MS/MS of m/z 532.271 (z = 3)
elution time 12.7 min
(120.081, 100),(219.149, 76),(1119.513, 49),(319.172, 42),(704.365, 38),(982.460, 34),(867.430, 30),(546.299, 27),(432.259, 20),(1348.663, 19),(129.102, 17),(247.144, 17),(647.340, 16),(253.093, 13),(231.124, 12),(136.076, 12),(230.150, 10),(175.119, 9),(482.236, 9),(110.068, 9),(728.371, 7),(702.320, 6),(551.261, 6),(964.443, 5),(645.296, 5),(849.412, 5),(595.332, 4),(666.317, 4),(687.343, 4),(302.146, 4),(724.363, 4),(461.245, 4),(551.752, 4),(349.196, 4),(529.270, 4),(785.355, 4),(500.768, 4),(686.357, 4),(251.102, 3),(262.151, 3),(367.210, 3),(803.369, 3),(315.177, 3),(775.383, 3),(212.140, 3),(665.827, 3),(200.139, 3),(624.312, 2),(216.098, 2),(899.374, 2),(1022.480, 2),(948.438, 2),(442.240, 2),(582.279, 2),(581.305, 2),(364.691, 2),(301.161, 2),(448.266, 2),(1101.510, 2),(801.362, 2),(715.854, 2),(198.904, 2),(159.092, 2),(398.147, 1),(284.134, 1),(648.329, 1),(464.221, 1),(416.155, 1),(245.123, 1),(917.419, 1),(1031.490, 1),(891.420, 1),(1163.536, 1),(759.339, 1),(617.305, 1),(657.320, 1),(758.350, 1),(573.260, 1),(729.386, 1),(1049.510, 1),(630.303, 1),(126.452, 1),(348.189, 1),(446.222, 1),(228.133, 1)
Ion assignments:
120.081: F immonium
219.149: a2
1119.513: y10
319.172: y3
704.365: y7
982.460: y9
867.430: y8
546.299: y5
432.259: y4
1348.663: y12
247.144: b2
647.340: y6
253.093: internal HD
136.076: Y immonium
230.150: internal TK
175.119: y1
482.236: internal TKHD
728.371: b6
702.320: b13-NH3 2+
551.261: y10-H2O 2+
964.443: y9-H2O
849.412: y8-H2O
595.332: b5-H2O
666.317: y12-NH3 2+
687.343: y7-NH3
302.146: y3-NH3
724.363: y13 2+
551.752: y10-NH3 2+
349.196: internal TKH-H2O
529.270: y5-NH3
686.357: y7-H2O
262.151: y2
367.210: internal TKH
315.177: y6-H2O 2+
212.140: internal TK-H2O
665.827: y12-H2O 2+
200.139: internal NI-CO
624.312: y11 2+
216.098: internal TN
582.279: b10 2+
364.691: b6 2+
301.161: y3-H2O
1101.510: y10-H2O
715.854: y13-NH3 2+
416.155: internal HDY
245.123: y2-NH3
1031.490: b9-H2O
891.420: b7
1163.536: b10
1049.510: b9
630.303: b11-NH3 2+
348.189: b3
446.222: b7 2+
228.133: internal NI
ID: FVTKHDYGTNIGSR (99%)
Modified residues: none; Explained intensity: 87%; Cleavages seen: 13 of 13; Measured neutral mass: 1593.791 Da; Stretches of unproven order: none

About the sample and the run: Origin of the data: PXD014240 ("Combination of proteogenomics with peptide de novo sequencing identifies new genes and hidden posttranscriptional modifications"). organism=Sordaria macrospora. Sample conditions: strain: R19027 (wild type); genotype: wild type; genome: PRJNA391581; material: mycelium; time: 7 days; medium: BMM liquid medium; method: trypsin digestion, pH 8. The enzyme used for digestion was trypsin.